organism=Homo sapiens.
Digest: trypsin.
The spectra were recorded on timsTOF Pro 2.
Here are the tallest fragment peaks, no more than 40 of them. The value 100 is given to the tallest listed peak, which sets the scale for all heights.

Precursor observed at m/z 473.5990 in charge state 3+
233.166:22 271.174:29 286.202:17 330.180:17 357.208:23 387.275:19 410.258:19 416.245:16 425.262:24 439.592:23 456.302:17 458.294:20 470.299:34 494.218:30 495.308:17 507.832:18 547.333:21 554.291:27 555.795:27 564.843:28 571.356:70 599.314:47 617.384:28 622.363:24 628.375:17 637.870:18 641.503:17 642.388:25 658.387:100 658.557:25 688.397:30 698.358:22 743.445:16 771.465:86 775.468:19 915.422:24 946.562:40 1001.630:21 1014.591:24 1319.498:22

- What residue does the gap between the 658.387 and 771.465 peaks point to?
  A gap of 113.078 fits leucine or isoleucine (L/I), residue mass 113.084.

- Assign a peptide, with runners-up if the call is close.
  GSFLDKISPSVLR (0.90)

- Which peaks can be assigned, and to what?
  {"387.275": "y3 +VLR", "571.356": "y5 +PS", "658.387": "y6 +S", "771.465": "y7 +I", "1014.591": "y9 +DK", "637.870": "y11^2 +FL", "271.174": "y2-NH3", "456.302": "y4-H2O", "470.299": "internal LDKI"}

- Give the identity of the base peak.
  For m/z 658.387, the assignment is y6: the last 6 residues (SPSVLR), charge 1+.

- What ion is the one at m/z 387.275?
  The signal at m/z 387.275 is annotated y3: the last 3 residues (VLR), charge 1+.

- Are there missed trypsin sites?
  1; cleavage was missed after K6.